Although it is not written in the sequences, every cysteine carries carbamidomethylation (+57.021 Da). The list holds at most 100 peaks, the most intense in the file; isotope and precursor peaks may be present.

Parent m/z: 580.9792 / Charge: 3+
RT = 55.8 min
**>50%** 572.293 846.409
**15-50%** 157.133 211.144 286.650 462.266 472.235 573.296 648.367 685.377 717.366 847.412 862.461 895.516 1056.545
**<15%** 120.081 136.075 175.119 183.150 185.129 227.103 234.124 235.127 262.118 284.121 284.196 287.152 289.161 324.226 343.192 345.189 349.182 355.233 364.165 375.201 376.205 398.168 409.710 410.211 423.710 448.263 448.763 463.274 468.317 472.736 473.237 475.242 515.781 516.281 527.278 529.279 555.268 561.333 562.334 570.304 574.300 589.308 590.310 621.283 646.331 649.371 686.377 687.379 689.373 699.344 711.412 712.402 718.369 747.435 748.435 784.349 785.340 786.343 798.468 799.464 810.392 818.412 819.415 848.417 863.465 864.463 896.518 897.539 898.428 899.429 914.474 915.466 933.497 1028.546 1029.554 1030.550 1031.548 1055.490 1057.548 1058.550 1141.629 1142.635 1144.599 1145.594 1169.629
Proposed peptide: FDR[Methyl]GVGAEPLLPWNR
Posterior probability: 99%
Modifications: methylation on R3 | Elemental formula: C80H121N23O21 | Error: +2.9 ppm | Intensity explained: 63% | Bonds covered: 10 of 14 | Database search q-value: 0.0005 | Organism: Homo sapiens | Order taken from the database: F1-V5
Fragment assignments: 120.081: imm. F, 175.119: y1+, 183.150: int. PL-CO, 211.144: int. PL, 227.103: int. EP, 286.650: y4++, 287.152: y4++ isotope, 289.161: y2+, 324.226: int. PLL, 343.192: y5++, 423.710: b8++, 448.263: y7++, 448.763: y7++ isotope, 472.235: b9++, 472.736: b9++ isotope, 473.237: b9++ 2nd isotope, 475.242: y3+, 555.268: y4-NH3+, 572.293: y4+, 573.296: y4+ isotope, 574.300: y4+ 2nd isotope, 589.308: b5+, 590.310: b5+ isotope, 646.331: b6+, 685.377: y5+, 686.377: y5+ isotope, 687.379: y5+ 2nd isotope, 689.373: a7+, 717.366: b7+, 718.369: b7+ isotope, 798.468: y6+, 818.412: a8+, 819.415: a8+ isotope, 846.409: b8+, 847.412: b8+ isotope, 848.417: b8+ 2nd isotope, 895.516: y7+, 896.518: y7+ isotope, 1028.546: a10+, 1029.554: a10+ isotope, 1056.545: b10+, 1057.548: b10+ isotope, 1058.550: b10+ 2nd isotope, 1141.629: a11+, 1142.635: a11+ isotope, 1169.629: b11+
Apparently also in the isolation window: NFLYAWCGK, 2+, precursor 579.77. Ions: 262.118: b2+, 364.165: y3+, 375.201: b3+, 621.283: y5+, 784.349: y6+

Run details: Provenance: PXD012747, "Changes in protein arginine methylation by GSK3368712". The material is from Homo sapiens. The protein sample was treated with trypsin for digestion. Precursor fragmentation: HCD.